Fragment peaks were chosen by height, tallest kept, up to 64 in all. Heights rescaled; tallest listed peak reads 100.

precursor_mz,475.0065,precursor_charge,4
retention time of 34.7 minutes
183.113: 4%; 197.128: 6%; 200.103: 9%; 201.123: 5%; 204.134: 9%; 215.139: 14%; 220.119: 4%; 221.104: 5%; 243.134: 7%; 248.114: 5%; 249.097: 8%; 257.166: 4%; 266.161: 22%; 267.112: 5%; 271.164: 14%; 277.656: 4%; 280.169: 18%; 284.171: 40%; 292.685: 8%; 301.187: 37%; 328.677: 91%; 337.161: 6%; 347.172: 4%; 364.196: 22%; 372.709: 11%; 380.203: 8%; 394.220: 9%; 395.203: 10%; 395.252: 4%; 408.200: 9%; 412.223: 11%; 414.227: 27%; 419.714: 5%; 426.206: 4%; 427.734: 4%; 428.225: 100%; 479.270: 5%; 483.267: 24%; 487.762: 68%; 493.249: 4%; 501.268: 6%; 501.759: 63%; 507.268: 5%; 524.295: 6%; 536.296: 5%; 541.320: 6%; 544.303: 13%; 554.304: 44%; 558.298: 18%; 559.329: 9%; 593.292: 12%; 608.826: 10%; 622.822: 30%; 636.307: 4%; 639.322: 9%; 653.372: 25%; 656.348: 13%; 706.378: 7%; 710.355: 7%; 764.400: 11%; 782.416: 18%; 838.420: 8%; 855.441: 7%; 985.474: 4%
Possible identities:
1. RRVEN(+0.98)AQFLEVAAQHK	very high
Formula: C82H133N27O25 | Share of listed intensity explained: 65% | Precursor neutral mass: 1895.997 Da
Annotated peaks: int(AQ) (200.103), b6³⁺ (243.134), y2-H2O (266.161), b4²⁺ (271.164), y5²⁺ (277.656), y2 (284.171), b5²⁺ (328.677), int(AQH) (337.161), int(AQF) (347.172), b6²⁺ (364.196), y3-H2O (394.220), y3-NH3 (395.203), b3-NH3 (395.252), int(AAQH) (408.200), b7-NH3²⁺ (419.714), b7²⁺ (428.225), y4 (483.267), b8-NH3²⁺ (493.249), b8²⁺ (501.759), b4-NH3 (524.295), b4 (541.320), y5 (554.304), b9²⁺ (558.298), b10²⁺ (622.822), b5-NH3 (639.322), y6 (653.372), b5 (656.348), b6-NH3 (710.355), y7-H2O (764.400), y7 (782.416), b7-NH3 (838.420), b7 (855.441)

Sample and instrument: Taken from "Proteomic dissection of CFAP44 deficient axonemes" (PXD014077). Sample species: Leishmania mexicana MHOM/GT/2001/U1103. Experimental condition: strain: MHOM/GT/2001/U1103 Cas9 T7; material: flagellar skeletons (axonemes) of promastigotes; genotype: parental (Cas9 T7); extract: detergent- and salt-insoluble flagellar skeleton fraction. Digest: trypsin. Fragmentation by HCD; spectra measured on Q Exactive.